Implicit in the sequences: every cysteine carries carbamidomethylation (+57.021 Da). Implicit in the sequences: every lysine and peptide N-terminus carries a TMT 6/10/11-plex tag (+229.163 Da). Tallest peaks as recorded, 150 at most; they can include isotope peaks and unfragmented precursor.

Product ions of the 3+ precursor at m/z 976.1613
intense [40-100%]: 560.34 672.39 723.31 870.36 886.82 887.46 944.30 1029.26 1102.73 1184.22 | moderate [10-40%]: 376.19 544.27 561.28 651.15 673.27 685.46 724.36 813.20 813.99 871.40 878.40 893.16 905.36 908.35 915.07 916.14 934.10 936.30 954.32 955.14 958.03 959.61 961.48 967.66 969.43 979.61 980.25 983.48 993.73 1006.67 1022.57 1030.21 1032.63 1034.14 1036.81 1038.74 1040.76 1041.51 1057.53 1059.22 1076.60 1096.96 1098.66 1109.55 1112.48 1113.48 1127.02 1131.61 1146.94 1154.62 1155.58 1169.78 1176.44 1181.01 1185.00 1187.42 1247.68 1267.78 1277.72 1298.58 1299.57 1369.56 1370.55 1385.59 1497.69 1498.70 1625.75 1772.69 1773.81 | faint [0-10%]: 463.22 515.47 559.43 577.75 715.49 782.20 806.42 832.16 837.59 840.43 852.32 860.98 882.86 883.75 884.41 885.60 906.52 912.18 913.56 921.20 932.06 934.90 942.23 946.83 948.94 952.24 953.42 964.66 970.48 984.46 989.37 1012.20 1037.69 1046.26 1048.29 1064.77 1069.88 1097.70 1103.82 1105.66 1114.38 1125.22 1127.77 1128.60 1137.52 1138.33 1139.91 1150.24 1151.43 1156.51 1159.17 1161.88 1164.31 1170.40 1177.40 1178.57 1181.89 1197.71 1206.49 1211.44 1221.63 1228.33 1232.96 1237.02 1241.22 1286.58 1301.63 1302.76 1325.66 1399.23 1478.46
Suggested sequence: QWQPDVEWAQQFGGAVM(ox)YPSK (confidence 99%)
Chemical formula: C129[13C]8H198N30[15N]2O37S; Precursor mass error: +3.3 ppm; Share of listed intensity explained: 46%; Cleavages seen: 18 of 20; Source protein: NADH dehydrogenase [ubiquinone] iron-sulfur protein 2, mitochondrial (NDUFS2, O75306); Organism: Homo sapiens; Precursor neutral mass: 2925.462 Da; Residues whose order the peaks leave open: Q1-W2, P4-D5
Peaks accounted for:
- y3, 560.34
- y5, 870.36
- b18 2+, 1184.22
- b16 2+, 1029.26
- b17 2+, 1102.73
- b3, 672.39
- y4, 723.31
- b14 2+, 944.30
- b12 2+, 886.82
- b7, 1112.48
- y9, 1154.62
- b15 2+, 979.61
- b7 13C, 1113.48
- b9, 1369.56
- y3 13C, 561.28
- y4 13C, 724.36
- y5 13C, 871.40
- b8, 1298.58
- b10, 1497.69
- y9 13C, 1155.58
- y6, 969.43
- b2, 544.27
- b6, 983.48
- b9 13C, 1370.55
- b12, 1772.69
- b3 13C, 673.27
- b10 13C, 1498.70
- y1, 376.19
- b8 13C, 1299.57
- b11, 1625.75
- y8, 1097.70
- b6 13C, 984.46
- y10, 1301.63
- y2, 463.22
- y11 2+, 715.49
- y9-NH3, 1137.52
- b5, 884.41
- y6 13C, 970.48

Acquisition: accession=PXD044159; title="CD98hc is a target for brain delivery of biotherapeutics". The sample was prepared from Homo sapiens. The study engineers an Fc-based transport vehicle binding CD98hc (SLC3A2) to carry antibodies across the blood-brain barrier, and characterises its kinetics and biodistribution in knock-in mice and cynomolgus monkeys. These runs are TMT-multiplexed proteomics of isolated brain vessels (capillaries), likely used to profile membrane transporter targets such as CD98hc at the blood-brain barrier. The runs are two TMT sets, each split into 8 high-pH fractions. The enzyme used for digestion was trypsin. MS2 spectra: CID, acquired on Orbitrap Fusion. Fragment masses are of low resolution, good to about 0.5 m/z.